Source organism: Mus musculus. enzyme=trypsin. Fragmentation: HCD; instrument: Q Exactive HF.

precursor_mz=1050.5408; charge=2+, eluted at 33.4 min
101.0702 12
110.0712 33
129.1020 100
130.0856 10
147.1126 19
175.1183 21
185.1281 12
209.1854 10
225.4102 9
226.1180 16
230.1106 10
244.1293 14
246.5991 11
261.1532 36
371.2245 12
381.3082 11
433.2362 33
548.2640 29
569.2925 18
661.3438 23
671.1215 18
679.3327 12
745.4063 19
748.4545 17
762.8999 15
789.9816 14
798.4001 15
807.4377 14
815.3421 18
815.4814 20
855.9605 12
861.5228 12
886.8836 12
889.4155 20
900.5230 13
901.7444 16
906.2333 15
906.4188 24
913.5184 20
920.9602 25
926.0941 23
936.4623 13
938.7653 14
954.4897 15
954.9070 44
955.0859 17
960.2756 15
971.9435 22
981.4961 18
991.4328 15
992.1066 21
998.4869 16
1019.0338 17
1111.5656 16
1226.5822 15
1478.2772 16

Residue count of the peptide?
Residue count: 18.

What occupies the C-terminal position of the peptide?
That is lysine (K).

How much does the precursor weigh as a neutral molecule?
The expression (m/z − 1.00728) × 2 evaluates to 2099.067 Da.

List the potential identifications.
  KLEM(+15.99)DLKDLEAHIDTANK [99%]

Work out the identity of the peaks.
[(129.1020, "y1-H2O"), (261.1532, "y2"), (433.2362, "y4"), (110.0712, "imm H"), (548.2640, "y5"), (661.3438, "y6"), (147.1126, "y1"), (1111.5656, "y10"), (998.4869, "y9"), (1226.5822, "y11"), (798.4001, "y7"), (244.1293, "y2-NH3"), (371.2245, "b3"), (130.0856, "y1-NH3")]

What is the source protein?
Myosin-9 (Myh9, Q8VDD5), residues 1614 to 1631.

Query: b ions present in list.
b3.

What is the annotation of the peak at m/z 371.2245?
Assignment for m/z 371.2245: b3, i.e. the first 3 residues (KLE), charge 1+.